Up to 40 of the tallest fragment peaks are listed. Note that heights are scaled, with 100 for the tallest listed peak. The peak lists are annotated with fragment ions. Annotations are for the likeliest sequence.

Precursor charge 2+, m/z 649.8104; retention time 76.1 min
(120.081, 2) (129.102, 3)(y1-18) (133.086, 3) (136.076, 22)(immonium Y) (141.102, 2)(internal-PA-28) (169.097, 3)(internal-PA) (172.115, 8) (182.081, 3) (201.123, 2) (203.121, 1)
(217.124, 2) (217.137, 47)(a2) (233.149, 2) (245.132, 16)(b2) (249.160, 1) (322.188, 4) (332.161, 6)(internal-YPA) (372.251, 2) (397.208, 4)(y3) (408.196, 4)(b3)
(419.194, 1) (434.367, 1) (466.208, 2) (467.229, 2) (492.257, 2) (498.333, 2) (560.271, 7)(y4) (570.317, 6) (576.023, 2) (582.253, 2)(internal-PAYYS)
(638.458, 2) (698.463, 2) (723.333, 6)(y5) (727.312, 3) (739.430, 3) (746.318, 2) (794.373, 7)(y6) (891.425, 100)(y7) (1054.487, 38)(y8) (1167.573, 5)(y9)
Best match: MLYPAYYSYK
Confidence in the match: 99%
Modifications: none
Calculated mass: 1297.6053 Da
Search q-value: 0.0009
Protein match: Receptor expression-enhancing protein 3 (REEP3, Q6NUK4)
Location: 16-25
Stretches of unproven order: S8-K10

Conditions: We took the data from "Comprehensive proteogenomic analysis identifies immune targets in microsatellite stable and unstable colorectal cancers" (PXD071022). The sample analysed here came from Homo sapiens. Experimental condition: material: primary tumor tissue (colon); clinical group: colorectal adenocarcinoma; extract: HLA class I peptides (W6/32 immunoprecipitation). No protease digestion was performed before the peptides were measured. The peptides were measured on Orbitrap Ascend.